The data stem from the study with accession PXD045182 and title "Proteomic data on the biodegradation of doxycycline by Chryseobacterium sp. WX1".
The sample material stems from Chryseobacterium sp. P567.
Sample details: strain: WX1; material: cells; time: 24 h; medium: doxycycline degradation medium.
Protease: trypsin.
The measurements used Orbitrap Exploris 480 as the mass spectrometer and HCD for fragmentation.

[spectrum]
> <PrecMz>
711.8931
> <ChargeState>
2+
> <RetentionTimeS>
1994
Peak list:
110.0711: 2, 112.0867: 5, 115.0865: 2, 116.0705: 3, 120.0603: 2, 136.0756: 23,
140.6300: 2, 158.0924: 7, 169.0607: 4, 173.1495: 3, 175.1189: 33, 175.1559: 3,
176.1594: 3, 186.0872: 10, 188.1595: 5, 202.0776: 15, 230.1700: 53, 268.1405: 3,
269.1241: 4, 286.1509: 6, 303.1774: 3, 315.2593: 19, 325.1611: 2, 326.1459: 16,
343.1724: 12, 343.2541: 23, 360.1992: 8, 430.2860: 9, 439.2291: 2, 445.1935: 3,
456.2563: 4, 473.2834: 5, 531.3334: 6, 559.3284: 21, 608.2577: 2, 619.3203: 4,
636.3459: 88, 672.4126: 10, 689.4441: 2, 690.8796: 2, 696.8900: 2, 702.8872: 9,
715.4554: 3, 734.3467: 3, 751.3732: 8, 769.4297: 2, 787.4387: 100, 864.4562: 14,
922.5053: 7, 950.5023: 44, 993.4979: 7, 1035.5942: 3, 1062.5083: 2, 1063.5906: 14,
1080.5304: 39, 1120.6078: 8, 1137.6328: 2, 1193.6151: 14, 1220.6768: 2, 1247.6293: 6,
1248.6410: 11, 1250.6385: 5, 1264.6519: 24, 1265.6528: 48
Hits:
1. (+229.16)-LSELDYIGQR | 99%
Modified residues: a TMT 6/10/11-plex tag on the N-terminus; Elemental formula: C60[13C]4H104N15[15N]O20; Calculated mass: 1421.7717 Da; Precursor error: -0.1 ppm; Matched intensity: 76%; Bond coverage: 9 of 9; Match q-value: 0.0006; Precursor neutral mass: 1421.772 Da; Order not fixed by the main ion series: none
Peak assignments:
- 112.0867: imm(R-NH3)
- 136.0756: imm(Y)
- 158.0924: y(1)-NH3
- 175.1189: y(1)
- 186.0872: GQ internal
- 230.1700: whole tag
- 286.1509: y(2)-NH3
- 303.1774: y(2)
- 315.2593: a(1)
- 343.1724: y(3)-NH3
- 343.2541: b(1)
- 360.1992: y(3)
- 430.2860: b(2)
- 445.1935: SELD internal
- 456.2563: y(4)-NH3
- 473.2834: y(4)
- 531.3334: a(3)
- 559.3284: b(3)
- 619.3203: y(5)-NH3
- 636.3459: y(5)
- 672.4126: b(4)
- 702.8872: parent-H2O(2+)
- 734.3467: y(6)-NH3
- 751.3732: y(6)
- 769.4297: b(5)-H2O
- 787.4387: b(5)
- 864.4562: y(7)
- 922.5053: a(6)
- 950.5023: b(6)
- 993.4979: y(8)
- 1035.5942: a(7)
- 1063.5906: b(7)
- 1080.5304: y(9)
- 1120.6078: b(8)